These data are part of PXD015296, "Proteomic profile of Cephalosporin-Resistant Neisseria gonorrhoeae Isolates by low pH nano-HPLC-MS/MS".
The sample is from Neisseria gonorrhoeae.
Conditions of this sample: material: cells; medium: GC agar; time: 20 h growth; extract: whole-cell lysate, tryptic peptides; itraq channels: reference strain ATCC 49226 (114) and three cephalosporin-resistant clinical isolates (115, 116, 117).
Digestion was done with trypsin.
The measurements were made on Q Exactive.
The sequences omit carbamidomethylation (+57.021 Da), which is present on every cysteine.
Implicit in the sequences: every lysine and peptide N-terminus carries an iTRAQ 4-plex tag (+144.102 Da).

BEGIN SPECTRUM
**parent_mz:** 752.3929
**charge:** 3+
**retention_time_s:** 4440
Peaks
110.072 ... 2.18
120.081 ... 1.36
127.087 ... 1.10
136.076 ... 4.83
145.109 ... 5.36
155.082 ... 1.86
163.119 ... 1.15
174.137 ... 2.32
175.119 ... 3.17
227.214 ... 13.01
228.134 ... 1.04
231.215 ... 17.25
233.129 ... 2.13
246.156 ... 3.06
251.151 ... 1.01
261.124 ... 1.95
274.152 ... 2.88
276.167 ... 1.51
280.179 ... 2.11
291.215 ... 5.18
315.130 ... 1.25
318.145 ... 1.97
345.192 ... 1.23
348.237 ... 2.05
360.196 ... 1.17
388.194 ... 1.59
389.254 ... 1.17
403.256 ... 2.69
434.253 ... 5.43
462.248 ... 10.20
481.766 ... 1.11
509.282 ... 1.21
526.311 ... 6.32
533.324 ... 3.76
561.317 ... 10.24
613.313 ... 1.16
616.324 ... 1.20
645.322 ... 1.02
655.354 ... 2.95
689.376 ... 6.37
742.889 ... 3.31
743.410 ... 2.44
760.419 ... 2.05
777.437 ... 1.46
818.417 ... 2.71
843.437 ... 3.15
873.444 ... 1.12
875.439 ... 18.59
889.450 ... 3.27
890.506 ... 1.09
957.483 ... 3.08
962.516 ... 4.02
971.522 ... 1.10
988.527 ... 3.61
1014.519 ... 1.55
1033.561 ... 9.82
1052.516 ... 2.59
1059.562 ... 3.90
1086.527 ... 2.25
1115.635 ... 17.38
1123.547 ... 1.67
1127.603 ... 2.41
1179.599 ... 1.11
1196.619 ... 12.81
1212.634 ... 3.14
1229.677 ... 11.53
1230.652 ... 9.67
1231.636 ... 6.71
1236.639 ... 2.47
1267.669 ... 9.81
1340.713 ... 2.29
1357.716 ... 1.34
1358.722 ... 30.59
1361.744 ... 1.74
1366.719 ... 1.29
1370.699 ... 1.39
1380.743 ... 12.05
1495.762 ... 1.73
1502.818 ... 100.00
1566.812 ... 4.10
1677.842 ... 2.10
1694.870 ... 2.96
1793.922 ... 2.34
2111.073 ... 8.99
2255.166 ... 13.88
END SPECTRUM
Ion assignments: imm. H = 110.072 | cleaved tag = 145.109 | y1+ = 175.119 | y2+ = 276.167 | y3+ = 389.254 | b10++ = 655.354 | y10+ = 1059.562 | b9-NH3+ = 1179.599 | b9+ = 1196.619 | y12-H2O+ = 1340.713 | y12+ = 1358.722 | b11+ = 1380.743 | b13+ = 1566.812
Putative IDs:
1) MENHLAGLWIAGEVSNLTR, 0.90
Mods: only the fixed ones
Chemical formula: C96[13C]3H159N28[15N]O29S
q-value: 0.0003
Protein match: Exodeoxyribonuclease VII large subunit (xseA_2, A0A378VXB6)
Precursor neutral mass: 2254.157 Da